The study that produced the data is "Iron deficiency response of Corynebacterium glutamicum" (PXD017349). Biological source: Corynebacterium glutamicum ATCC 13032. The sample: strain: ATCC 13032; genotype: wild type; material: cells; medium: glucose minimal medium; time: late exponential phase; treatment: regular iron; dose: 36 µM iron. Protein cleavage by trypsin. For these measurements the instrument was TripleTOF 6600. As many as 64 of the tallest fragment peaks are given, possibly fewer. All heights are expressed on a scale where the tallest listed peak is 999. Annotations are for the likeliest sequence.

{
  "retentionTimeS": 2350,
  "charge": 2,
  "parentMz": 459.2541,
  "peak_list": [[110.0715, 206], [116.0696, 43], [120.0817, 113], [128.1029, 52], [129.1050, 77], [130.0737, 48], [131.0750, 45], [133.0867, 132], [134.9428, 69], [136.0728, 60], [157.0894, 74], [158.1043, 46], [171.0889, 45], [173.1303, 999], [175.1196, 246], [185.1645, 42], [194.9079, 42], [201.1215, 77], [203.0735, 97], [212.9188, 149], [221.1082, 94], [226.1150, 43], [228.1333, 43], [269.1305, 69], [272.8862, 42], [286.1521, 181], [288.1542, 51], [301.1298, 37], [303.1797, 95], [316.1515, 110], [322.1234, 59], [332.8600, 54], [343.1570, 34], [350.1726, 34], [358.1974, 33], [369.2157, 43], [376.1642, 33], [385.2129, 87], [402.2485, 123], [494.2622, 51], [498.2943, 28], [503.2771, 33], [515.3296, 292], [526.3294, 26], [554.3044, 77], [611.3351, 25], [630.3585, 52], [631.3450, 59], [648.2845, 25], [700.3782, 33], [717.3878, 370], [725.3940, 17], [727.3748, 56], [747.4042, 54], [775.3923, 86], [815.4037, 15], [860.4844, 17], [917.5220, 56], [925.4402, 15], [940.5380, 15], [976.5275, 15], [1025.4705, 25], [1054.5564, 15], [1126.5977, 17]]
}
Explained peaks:
y1: 175.1196
y2: 303.1797
y3: 402.2485
y4: 515.3296
y5: 630.3585
y6: 717.3878
b2: 201.1215
b3: 288.1542
y2-NH3: 286.1521
y3-NH3: 385.2129
y4-NH3: 498.2943
b7-H2O: 725.3940
a2: 173.1303
internal-VQ: 228.1333
internal-LSD: 316.1515
Candidates:
- SLSDLVQR: high
Modifications: none
Chemical formula: C38H68N12O14
Error: -4.5 ppm
Explained intensity: 51%
Species: Corynebacterium glutamicum